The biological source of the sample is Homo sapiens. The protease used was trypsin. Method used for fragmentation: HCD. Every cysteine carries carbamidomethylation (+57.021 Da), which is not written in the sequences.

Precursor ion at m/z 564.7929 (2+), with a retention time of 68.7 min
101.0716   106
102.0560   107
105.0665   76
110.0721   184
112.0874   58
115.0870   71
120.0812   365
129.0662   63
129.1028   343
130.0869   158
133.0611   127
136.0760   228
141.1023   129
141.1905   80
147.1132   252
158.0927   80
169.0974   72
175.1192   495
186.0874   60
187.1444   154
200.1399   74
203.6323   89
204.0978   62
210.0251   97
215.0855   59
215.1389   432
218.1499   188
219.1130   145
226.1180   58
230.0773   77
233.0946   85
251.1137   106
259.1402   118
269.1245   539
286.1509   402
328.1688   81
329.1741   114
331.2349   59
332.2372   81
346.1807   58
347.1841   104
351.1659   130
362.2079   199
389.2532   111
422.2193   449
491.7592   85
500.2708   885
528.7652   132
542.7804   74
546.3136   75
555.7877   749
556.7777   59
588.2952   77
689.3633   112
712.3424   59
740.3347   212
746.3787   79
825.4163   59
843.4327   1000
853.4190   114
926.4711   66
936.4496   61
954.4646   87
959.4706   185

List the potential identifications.
ERPGGNEITR - 99%

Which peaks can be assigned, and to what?
175.1192  y1
389.2532  y3
689.3633  y6
746.3787  y7
843.4327  y8
422.2193  y8(2+)
500.2708  y9(2+)
286.1509  b2
740.3347  b7
853.4190  b8
954.4646  b9
158.0927  y1-NH3
259.1402  y2-NH3
825.4163  y8-H2O
491.7592  y9-NH3(2+)
269.1245  b2-NH3
936.4496  b9-H2O
102.0560  a1
712.3424  a7
926.4711  a9
555.7877  parent-H2O(2+)
187.1444  int IT-CO
215.1389  int IT
112.0874  R-NH3 immonium

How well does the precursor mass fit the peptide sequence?
The calculated m/z equals 564.7914; accordingly, the error equals +2.6 ppm.

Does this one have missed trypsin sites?
There are none.